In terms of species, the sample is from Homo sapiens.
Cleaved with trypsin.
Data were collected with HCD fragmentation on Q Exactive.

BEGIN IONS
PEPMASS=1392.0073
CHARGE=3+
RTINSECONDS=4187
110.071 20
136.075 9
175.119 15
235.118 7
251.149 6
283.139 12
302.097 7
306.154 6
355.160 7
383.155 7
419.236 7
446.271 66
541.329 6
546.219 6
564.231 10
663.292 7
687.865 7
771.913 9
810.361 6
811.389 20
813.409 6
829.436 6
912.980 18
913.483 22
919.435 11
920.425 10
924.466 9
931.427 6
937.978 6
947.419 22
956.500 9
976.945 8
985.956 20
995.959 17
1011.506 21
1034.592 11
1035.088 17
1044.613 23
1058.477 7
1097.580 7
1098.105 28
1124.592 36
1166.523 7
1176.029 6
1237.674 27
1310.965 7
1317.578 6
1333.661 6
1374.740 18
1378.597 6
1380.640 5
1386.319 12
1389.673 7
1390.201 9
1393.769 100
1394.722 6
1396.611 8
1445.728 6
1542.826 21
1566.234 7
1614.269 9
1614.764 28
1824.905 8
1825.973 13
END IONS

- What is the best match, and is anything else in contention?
  EDGVYVFHPHSQPVSC[Carbamidomethyl]LYFSPANPAHILSLSYDGTLR
How sure: 0.99

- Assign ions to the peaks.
  175.119 [y1] | 446.271 [y4] | 811.389 [y7] | 924.466 [y8] | 1011.506 [y9] | 1124.592 [y10] | 1237.674 [y11] | 1374.740 [y12] | 687.865 [y12++] | 1542.826 [y14] | 771.913 [y14++] | 912.980 [y17++] | 956.500 [y18++] | 1389.673 [y25++] | 1614.269 [y29++] | 302.097 [b3] | 564.231 [b5] | 663.292 [b6] | 810.361 [b7] | 947.419 [b8] | 1396.611 [b12] | 976.945 [b17++] | 1058.477 [b18++] | 383.155 [b4-H2O] | 546.219 [b5-H2O] | 1378.597 [b12-H2O] | 1166.523 [b20-H2O++] | 1386.319 [prec-NH3+++] | 235.118 [int. HP] | 251.149 [int. HI] | 283.139 [int. PAN] | 306.154 [int. PAH] | 419.236 [int. PAHI] | 110.071 [imm. H] | 136.075 [imm. Y] | 913.483 [y17++ 13C] | 1614.764 [y29++ 13C]

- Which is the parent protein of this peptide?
  WD repeat-containing protein 76 (WDR76, Q9H967), residues 350 to 386.

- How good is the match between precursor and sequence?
  The calculated m/z equals 1392.0091; accordingly, the error equals -1.3 ppm.

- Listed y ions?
  y1, y4, y7, y8, y9, y10, y11, y12, y14, y17, y18, y25 and y29.